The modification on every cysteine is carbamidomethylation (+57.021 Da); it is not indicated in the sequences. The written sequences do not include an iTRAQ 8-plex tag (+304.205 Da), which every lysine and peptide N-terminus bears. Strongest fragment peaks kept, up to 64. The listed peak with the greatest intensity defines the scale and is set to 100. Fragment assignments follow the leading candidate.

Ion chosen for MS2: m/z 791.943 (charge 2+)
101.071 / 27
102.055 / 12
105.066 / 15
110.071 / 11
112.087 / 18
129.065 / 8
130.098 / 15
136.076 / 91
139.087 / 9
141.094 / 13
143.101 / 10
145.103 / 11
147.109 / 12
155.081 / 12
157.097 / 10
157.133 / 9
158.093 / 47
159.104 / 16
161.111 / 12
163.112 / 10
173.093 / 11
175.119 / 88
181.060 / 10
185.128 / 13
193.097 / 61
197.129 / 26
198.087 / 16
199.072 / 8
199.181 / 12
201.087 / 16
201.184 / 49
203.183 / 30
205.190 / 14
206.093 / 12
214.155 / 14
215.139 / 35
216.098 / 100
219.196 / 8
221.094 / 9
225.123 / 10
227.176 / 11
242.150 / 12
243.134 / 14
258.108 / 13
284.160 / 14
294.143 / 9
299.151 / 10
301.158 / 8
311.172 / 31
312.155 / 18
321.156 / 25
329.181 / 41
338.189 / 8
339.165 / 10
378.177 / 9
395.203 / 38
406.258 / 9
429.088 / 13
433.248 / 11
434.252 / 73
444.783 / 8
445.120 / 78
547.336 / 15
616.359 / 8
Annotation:
m/z 175.119: y1+
m/z 338.189: y2+
m/z 395.203: y3+
m/z 434.252: b1+
m/z 547.336: b2+
m/z 158.093: y1-NH3+
m/z 321.156: y2-NH3+
m/z 378.177: y3-NH3+
m/z 616.359: b3-H2O+
m/z 406.258: a1+
m/z 258.108: int(AEG)
m/z 311.172: int(ISQ-H2O)
m/z 329.181: int(ISQ)
m/z 101.071: immonium Q
m/z 102.055: immonium E
m/z 112.087: immonium R-NH3
m/z 136.076: immonium Y
Peptide call: EISQLIAEGYR, high
Chemical formula: C63[13C]7H115N18[15N]O22; Calculated mass: 1581.8669 Da; Matched intensity: 40%; Bond coverage: 5 of 10; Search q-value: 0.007; Residues the ladder does not order: S3-E8

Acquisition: The specimen is from Rattus rattus. Recorded for this sample: material: INS-1E insulinoma cells; strain: INS-1E. The enzyme used for digestion was trypsin. The measurements used LTQ Orbitrap Velos as the mass spectrometer and HCD for fragmentation.